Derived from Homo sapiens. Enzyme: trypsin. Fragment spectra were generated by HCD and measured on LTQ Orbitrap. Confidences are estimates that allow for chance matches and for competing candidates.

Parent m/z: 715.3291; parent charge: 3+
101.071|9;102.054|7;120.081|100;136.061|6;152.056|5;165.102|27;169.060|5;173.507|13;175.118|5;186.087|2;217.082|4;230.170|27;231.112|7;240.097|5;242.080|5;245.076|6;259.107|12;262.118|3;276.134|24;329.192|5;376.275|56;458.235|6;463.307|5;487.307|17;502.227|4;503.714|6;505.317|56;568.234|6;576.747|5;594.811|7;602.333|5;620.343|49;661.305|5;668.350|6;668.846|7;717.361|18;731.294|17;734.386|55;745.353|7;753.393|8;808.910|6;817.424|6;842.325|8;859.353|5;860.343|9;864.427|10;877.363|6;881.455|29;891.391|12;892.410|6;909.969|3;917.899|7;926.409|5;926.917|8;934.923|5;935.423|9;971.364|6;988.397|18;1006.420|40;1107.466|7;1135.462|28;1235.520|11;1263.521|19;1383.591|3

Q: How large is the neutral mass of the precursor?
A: Take the m/z, subtract 1.00728, multiply what remains by 3, and you get 2142.965 Da.

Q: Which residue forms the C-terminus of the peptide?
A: K, lysine.

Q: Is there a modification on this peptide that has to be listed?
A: Yes. Present: a TMT 6/10/11-plex tag on K15.

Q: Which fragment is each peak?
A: 376.275 [y1 +K[TMT6plex]], 505.317 [y2 +E], 620.343 [y3 +D], 734.386 [y4 +N], 881.455 [y5 +F], 934.923 [y13 2+], 276.134 [b2 +FQ], 661.305 [b5 +NDR], 891.391 [b7 +TE], 1006.420 [b8 +D], 503.714 [b8 2+], 1135.462 [b9 +E], 568.234 [b9 2+], 1263.521 [b10 +Q], 487.307 [y2-H2O], 602.333 [y3-H2O], 717.361 [y4-NH3], 864.427 [y5-NH3], 926.409 [y13-NH3 2+], 259.107 [b2-NH3], 1107.466 [a9], 1235.520 [a10], 217.082 [internal ED-CO], 245.076 [internal ED], 262.118 [internal FN], 502.227 [internal DRTE], 101.071 [immonium Q], 102.054 [immonium E], 120.081 [immonium F], 230.170 [whole tag], 926.917 [y13-NH3 2+ 13C], 935.423 [y13 2+ 13C]

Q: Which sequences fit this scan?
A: FQNDRTEDEQFNDEK[TMT6plex], 99%

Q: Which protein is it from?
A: Calcium-binding protein 39 (CAB39, Q9Y376), residues 309 to 323.

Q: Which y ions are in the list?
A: y1, y2, y3, y4, y5 and y13.

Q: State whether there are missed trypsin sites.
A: The peptide has 1, after R5.

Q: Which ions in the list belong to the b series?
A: b2, b5, b7, b8, b9 and b10.